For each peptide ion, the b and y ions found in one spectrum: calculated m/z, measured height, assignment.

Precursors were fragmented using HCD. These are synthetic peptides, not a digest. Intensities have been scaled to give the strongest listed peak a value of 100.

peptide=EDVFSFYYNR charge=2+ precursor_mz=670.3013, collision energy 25
[1210.5527,1] "y9"
[1165.4836,1] "b9"
[1095.5258,11] "y8"
[1051.4408,1] "b8"
[996.4574,72] "y7"
[888.3774,1] "b7"
[849.3890,100] "y6"
[762.3569,49] "y5"
[725.3141,1] "b6"
[615.2885,48] "y4"
[605.7800,1] "y9²⁺"
[578.2457,4] "b5"
[548.2665,1] "y8²⁺"
[498.7323,6] "y7²⁺"
[491.2137,5] "b4"
[452.2252,25] "y3"
[425.1981,1] "y6²⁺"
[381.6821,1] "y5²⁺"
[344.1452,40] "b3"
[289.1619,9] "y2"
[245.0768,52] "b2"
[175.1190,3] "y1"

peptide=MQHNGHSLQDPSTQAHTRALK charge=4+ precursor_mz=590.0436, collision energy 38
[1209.6698,35] "y11"
[1148.4901,9] "b10"
[1112.6171,12] "y10"
[1025.5851,25] "y9"
[924.5374,34] "y8"
[905.4047,10] "b8"
[796.4788,67] "y7"
[783.4233,8] "y14²⁺"
[725.4417,52] "y6"
[662.8521,12] "y12²⁺"
[605.3386,100] "y11²⁺"
[588.3828,52] "y5"
[574.7487,24] "b10²⁺"
[556.8122,9] "y10²⁺"
[513.2961,11] "y9²⁺"
[487.3351,11] "y4"
[397.1653,22] "b3"
[396.6639,32] "b7²⁺"
[363.2245,13] "y6²⁺"
[353.1479,33] "b6²⁺"
[260.1064,16] "b2"
[147.1128,24] "y1"

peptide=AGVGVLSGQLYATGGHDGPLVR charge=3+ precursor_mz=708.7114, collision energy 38
[1355.7067,12] "y13"
[1242.6226,41] "y12"
[1079.5592,60] "y11"
[1008.5221,44] "y10"
[907.4744,41] "y9"
[850.4530,14] "y8"
[793.4315,14] "y7"
[678.3569,9] "y13²⁺"
[656.3726,15] "y6"
[621.8149,11] "y12²⁺"
[541.3456,100] "y5"
[540.2833,12] "y11²⁺"
[504.7647,14] "y10²⁺"
[384.2242,10] "b5"
[285.1557,48] "b4"
[228.1343,27] "b3"
[175.1190,52] "y1"
[129.0659,14] "b2"

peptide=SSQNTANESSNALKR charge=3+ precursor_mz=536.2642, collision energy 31
[1018.5276,12] "y9"
[775.4421,15] "y7"
[760.3766,14] "y14²⁺"
[716.8606,39] "y13²⁺"
[652.8313,100] "y12²⁺"
[595.8098,54] "y11²⁺"
[545.2860,63] "y10²⁺"
[509.7674,31] "y9²⁺"
[452.7460,9] "y8²⁺"
[417.1729,9] "b4"
[416.2980,13] "y3"
[388.2247,9] "y7²⁺"
[303.2139,9] "y2"
[175.1190,29] "y1"
[175.0713,40] "b2"

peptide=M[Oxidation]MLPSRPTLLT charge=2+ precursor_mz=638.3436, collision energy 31
[1156.6217,3] "b10"
[1128.6445,2] "y10"
[1043.5376,22] "b9"
[997.6041,46] "y9"
[930.4536,7] "b8"
[884.5200,100] "y8"
[787.4672,3] "y7"
[732.3531,3] "b6"
[564.8259,2] "y10²⁺"
[544.3341,2] "y5"
[522.2725,6] "b9²⁺"
[465.7304,7] "b8²⁺"
[442.7636,2] "y8²⁺"
[392.1672,18] "b3"
[279.0832,67] "b2"
[120.0655,8] "y1"